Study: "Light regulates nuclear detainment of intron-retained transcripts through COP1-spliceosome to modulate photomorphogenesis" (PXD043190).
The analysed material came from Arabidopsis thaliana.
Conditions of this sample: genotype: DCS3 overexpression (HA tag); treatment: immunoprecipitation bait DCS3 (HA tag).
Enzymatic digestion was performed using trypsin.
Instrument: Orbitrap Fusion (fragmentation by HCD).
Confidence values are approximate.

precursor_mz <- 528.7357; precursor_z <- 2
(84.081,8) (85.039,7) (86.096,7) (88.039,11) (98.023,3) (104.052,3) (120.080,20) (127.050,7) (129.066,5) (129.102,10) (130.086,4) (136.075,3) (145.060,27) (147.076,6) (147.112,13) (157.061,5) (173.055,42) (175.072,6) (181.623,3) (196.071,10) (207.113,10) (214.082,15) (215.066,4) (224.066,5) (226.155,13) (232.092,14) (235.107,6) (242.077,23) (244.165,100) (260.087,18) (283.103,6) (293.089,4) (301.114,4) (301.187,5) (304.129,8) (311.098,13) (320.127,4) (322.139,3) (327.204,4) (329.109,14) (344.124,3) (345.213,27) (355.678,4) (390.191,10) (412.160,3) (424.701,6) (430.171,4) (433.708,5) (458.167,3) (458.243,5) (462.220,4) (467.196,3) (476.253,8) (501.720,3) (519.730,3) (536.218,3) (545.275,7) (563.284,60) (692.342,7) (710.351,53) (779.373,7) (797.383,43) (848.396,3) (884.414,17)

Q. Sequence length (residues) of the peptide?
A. It has 10 residues.

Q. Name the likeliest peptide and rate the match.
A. DGSSFSMTPK
Estimated confidence: near certain, 99%

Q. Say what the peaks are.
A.
* 84.081 = imm(K-NH3)
* 88.039 = a1
* 104.052 = imm(M)
* 120.080 = imm(F)
* 129.102 = y1-H2O
* 130.086 = y1-NH3
* 145.060 = a2
* 147.076 = int SS-CO
* 147.112 = y1
* 157.061 = int SS-H2O
* 173.055 = b2
* 175.072 = int SS
* 207.113 = int SF-CO
* 226.155 = y2-H2O
* 232.092 = a3
* 235.107 = int SF
* 242.077 = b3-H2O
* 244.165 = y2
* 260.087 = b3
* 304.129 = int SSF-H2O
* 320.127 = int SMT
* 322.139 = int SSF
* 327.204 = y3-H2O
* 329.109 = b4-H2O
* 345.213 = y3
* 355.678 = y6++
* 390.191 = y7-H2O++
* 433.708 = y8-H2O++
* 458.243 = y4-H2O
* 462.220 = y9-H2O++
* 467.196 = int FSMT
* 476.253 = y4
* 519.730 = precursor-H2O++
* 545.275 = y5-H2O
* 563.284 = y5
* 692.342 = y6-H2O
* 710.351 = y6
* 779.373 = y7-H2O
* 797.383 = y7
* 884.414 = y8

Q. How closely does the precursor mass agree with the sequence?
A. Theoretical m/z 528.7370; mass error -2.4 ppm.

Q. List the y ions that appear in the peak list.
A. y1, y2, y3, y4, y5, y6, y7 and y8.

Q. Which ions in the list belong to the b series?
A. b2 and b3.